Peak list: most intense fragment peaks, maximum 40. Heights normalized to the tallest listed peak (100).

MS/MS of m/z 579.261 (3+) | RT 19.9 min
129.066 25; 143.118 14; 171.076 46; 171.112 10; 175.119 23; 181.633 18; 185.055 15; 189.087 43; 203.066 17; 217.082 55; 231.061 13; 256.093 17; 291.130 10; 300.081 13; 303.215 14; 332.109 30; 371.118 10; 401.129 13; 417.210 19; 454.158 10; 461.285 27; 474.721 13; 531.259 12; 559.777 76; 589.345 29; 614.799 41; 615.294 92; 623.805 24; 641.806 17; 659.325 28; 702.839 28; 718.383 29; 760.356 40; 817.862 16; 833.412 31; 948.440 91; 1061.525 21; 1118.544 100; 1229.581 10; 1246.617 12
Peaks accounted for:
175.119	y1 +R
303.215	y2 +K
461.285	y4 +SA
589.345	y5 +Q
718.383	y6 +E
833.412	y7 +D
417.210	y7++
948.440	y8 +D
474.721	y8++
1061.525	y9 +L
531.259	y9++
1118.544	y10 +G
559.777	y10++
1246.617	y11 +Q
623.805	y11++
659.325	y12++ +A
702.839	y13++ +S
760.356	y14++ +D
817.862	y15++ +D
217.082	b2 +TD
332.109	b3 +D
1229.581	y11-NH3
614.799	y11-H2O++
615.294	y11-NH3++
401.129	b4-H2O
189.087	a2
143.118	internal GL-CO
171.112	internal GL
185.055	internal DS-H2O
203.066	internal DS
231.061	internal DD
Interpretation: TDDSAQGLDDEQSAKR
P(correct): 0.99
Other contenders: -
Elemental formula: C67H110N22O32
Calculated mass: 1734.7656 Da
Backbone bonds with an ion: 14 of 15
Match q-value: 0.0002
Protein match: TSA1-like protein (NAI2, Q9LSB4)
Residues: 171-186

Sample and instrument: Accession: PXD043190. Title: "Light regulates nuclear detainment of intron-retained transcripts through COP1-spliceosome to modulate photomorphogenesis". organism=Arabidopsis thaliana. Experimental condition: genotype: DCS3 overexpression (HA tag); treatment: immunoprecipitation bait DCS3 (HA tag). Digestion was done with trypsin. Instrument = Orbitrap Fusion; fragmentation = HCD.